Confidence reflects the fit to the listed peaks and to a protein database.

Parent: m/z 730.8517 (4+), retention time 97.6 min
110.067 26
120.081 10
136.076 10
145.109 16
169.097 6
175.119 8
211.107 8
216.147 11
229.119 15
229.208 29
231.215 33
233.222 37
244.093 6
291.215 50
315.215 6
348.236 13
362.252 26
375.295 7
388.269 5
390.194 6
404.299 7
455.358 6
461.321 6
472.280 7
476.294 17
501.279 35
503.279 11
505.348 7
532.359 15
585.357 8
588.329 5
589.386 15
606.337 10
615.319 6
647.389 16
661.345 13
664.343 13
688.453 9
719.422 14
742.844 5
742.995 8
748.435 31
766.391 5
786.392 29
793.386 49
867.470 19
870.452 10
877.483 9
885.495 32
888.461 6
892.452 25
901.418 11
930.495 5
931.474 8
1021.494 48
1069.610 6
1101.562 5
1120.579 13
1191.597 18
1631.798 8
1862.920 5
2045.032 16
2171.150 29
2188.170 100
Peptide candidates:
1) (itraq4)-NMITGAAQMDGAILVC(cam)SAADGPMPQTR: 90%
Mods: an iTRAQ 4-plex tag on the N-terminus and carbamidomethylation on C16
Molecular formula: C117[13C]3H202N35[15N]O40S4
Calculated monoisotopic mass: 2919.3833 Da
Mass error: -1.9 ppm
Explained intensity: 14%
Bonds covered: 8 of 26
Neutral mass: 2919.378 Da
Fragment matches: y4 501.279, y7 786.392, tag ion 145.109, b5 661.345, y8 901.418, b3 503.279, y1 175.119, b8 931.474, b2 390.194, y14-18(2+) 742.844
Likely also present: (itraq4)-AVGEYEVEVALHTDAVAK(itraq4)/3 at m/z 730.39, with y1 291.215, b2 315.215, y2 362.252, y3 461.321, y4 532.359, y5 647.389, b5 664.343, y6 748.435, b6 793.386, y7 885.495, b7 892.452, b8 1021.494, y9 1069.610, b10 1191.597

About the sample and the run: Sample origin: Neisseria gonorrhoeae. The sample was digested using trypsin. Instrument used: Q Exactive.